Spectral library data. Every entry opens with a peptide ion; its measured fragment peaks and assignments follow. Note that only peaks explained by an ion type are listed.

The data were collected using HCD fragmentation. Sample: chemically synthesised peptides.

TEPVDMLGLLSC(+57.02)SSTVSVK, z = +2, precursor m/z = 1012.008
147.113 5 y1
169.134 9 internal-PV-CO
197.128 6 internal-PV
203.103 6 a2
231.098 11 b2
312.155 22 internal-PVD
328.149 5 b3
333.214 20 y3
432.282 4 y4
443.195 16 internal-PVDM
542.246 5 b5
556.279 15 internal-PVDML
613.298 5 internal-PVDMLG
655.273 7 b6-H2O
673.287 15 b6
707.393 8 y7
768.359 10 b7-H2O
786.369 14 b7
825.380 5 b8-H2O
843.391 6 b8
867.423 18 y8
887.952 9 y17-H2O²⁺
896.962 100 y17²⁺
938.464 7 b9-H2O
954.457 63 y9
956.476 9 b9
1003.001 7 precursor-H2O²⁺
1067.540 48 y10
1069.557 5 b10
1180.626 19 y11
1237.645 98 y12
1350.724 29 y13
1481.768 14 y14
1596.796 21 y15
1792.926 7 y17
P(correct): 0.99

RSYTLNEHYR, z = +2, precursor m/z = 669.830
110.071 8 immonium H
157.107 8 y1-H2O
175.119 24 y1
338.179 3 y2
475.241 15 y3
492.729 3 b8-NH3²⁺
501.239 13 b8²⁺
582.783 5 b9²⁺
591.782 6 y9²⁺
660.823 19 precursor-H2O²⁺
661.319 100 precursor-NH3²⁺
735.370 5 b6
831.411 4 y6
836.421 7 a7
847.407 3 b7-NH3
864.419 19 b7
1001.480 7 b8
1095.519 7 y8
1164.547 6 b9
1165.544 8 y9-NH3
1182.558 11 y9
P(correct): 0.99

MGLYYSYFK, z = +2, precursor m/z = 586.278
104.053 35 immonium M
120.080 2 immonium F
129.102 3 y1-H2O
130.086 3 y1-NH3
136.076 8 immonium Y
147.113 9 y1
161.075 6 a2
189.069 46 b2
274.157 3 a3
277.154 4 y2-NH3
294.180 11 y2
302.153 40 b3
334.177 3 internal-GLY
435.705 3 y6²⁺
437.223 10 a4
457.246 7 y3
465.214 4 b4
492.248 7 y7²⁺
544.277 21 y4
577.276 4 precursor-H2O²⁺
577.766 11 precursor-NH3²⁺
707.340 64 y5
870.403 97 y6
983.486 30 y7
1040.509 100 y8
P(correct): 0.99

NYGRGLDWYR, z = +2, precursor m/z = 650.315
112.087 3 immonium R-NH3
136.076 20 immonium Y
158.092 7 y1-NH3
159.091 6 immonium W
175.119 38 y1
250.118 30 a2
278.113 6 b2
321.156 9 y2-NH3
338.182 5 y2
491.237 8 b4
507.235 4 y3-NH3
511.758 4 y8²⁺
524.261 98 y3
584.775 5 y9-NH3²⁺
593.296 4 y9²⁺
639.289 8 y4
641.308 15 precursor-H2O²⁺
641.802 67 precursor-NH3²⁺
759.342 8 b7-NH3
776.369 100 b7
809.394 22 y6
948.465 4 y7-NH3
962.454 17 b8
1005.490 25 y8-NH3
1097.518 10 a9
1125.513 11 b9
P(correct): 0.99

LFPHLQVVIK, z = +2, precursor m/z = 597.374
110.071 14 immonium H
120.081 62 immonium F
129.102 25 y1-H2O
130.086 26 y1-NH3
147.113 49 y1
207.124 18 internal-PH-CO
223.156 7 internal-HL-CO
233.165 69 a2
235.119 95 internal-PH
242.150 9 internal-LQ
251.150 10 internal-HL
260.197 31 y2
261.160 14 b2
327.203 7 internal-QVV
341.218 18 internal-LQV
348.203 20 internal-PHL
359.265 11 y3
418.771 100 y7²⁺
440.286 15 internal-LQVV
467.298 79 y8²⁺
476.262 33 internal-PHLQ
478.278 15 internal-HLQV
569.369 7 y5-NH3
575.330 56 internal-PHLQV
586.392 24 y5
674.398 54 internal-PHLQVV
699.476 61 y6
736.417 7 b6
835.482 11 b7
836.534 24 y7
933.588 33 y8
P(correct): 0.99

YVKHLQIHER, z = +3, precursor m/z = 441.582
110.071 34 immonium H
136.076 100 immonium Y
175.119 21 y1
221.114 5 y3²⁺
223.155 15 internal-HL-CO
235.144 30 a2
242.150 3 internal-LQ
251.150 20 internal-HL
263.138 2 b2
266.162 3 internal-KH
267.108 4 internal-HE
304.161 10 y2
333.173 3 y5-NH3²⁺
398.228 3 y6²⁺
424.193 6 y3-NH3
458.245 4 y7-NH3²⁺
466.756 28 y7²⁺
492.293 3 internal-HLQI
510.282 8 b4-H2O
530.803 4 y8²⁺
537.280 2 y4-NH3
554.304 20 y4
664.351 4 y5-H2O
665.339 8 y5-NH3
682.363 34 y5
778.423 4 y6-NH3
795.447 41 y6
932.506 11 y7
P(correct): 0.99